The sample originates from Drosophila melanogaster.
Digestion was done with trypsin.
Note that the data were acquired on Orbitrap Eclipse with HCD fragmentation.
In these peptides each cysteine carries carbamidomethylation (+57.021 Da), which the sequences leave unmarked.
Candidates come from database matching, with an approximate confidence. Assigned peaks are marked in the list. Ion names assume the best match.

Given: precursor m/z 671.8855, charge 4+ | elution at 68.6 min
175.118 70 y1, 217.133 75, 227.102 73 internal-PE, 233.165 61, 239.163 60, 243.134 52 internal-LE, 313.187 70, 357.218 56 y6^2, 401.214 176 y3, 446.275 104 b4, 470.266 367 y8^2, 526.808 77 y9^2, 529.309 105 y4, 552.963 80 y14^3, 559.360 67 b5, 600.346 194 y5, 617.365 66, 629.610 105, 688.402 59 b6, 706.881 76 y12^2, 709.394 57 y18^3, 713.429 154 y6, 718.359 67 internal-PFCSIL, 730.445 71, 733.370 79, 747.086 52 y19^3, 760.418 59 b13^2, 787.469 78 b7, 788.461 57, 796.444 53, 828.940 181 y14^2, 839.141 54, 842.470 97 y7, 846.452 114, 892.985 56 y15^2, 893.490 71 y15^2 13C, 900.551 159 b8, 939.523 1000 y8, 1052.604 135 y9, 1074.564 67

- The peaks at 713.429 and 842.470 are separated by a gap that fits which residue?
  The difference is 129.041, which corresponds to glutamate (E), residue mass 129.043.

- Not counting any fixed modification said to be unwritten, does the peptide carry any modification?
  Modifications to report: none.

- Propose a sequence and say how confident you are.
  GIKFLEVIKPFCSILPEIAKPER
Chance of being right: 0.99

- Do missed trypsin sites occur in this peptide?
  Cleavage did not occur after K3; the total is 1.

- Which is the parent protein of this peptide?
  DSec61alpha (Sec61alpha, Q8STG9), residues 2 to 24.